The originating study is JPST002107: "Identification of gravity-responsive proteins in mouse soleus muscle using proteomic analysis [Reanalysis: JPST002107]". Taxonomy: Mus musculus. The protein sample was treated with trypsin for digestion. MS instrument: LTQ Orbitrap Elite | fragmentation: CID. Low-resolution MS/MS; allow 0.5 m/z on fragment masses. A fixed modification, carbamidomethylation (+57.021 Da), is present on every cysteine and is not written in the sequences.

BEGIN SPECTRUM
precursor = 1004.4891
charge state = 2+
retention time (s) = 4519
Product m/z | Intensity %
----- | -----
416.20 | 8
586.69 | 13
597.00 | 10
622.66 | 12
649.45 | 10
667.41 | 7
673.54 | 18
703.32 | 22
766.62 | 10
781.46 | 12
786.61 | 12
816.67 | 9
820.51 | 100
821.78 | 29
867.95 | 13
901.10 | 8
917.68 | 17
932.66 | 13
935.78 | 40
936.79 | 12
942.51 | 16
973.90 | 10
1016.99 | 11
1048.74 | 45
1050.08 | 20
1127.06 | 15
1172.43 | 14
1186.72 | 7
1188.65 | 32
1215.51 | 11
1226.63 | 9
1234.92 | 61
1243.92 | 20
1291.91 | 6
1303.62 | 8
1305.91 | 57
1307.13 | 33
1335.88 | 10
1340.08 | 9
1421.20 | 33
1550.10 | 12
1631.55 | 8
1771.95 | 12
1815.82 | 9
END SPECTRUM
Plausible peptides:
* SGEGQEDAGELDFSGLLKR (confidence 99%)
PTMs: none
Chemical formula: C84H134N24O33
Error: +4.5 ppm
Intensity explained: 60%
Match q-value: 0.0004
Source protein: Myosin-binding protein C, slow-type (Mybpc1, A0A571BEN1)
Taxon: Mus musculus
What each peak is: y5 = 586.69, y6 = 673.54, b7 = 703.32, y14-H2O++ = 766.62, y7 = 820.51, y8-H2O or b18++ = 917.68, y17++ = 932.66, y8 = 935.78, y8 M+1 = 936.79, b10-H2O = 942.51, y9 = 1048.74, b12 = 1188.65, y11 = 1234.92, y12 = 1305.91, b13 = 1335.88, y13 = 1421.20, y14 = 1550.10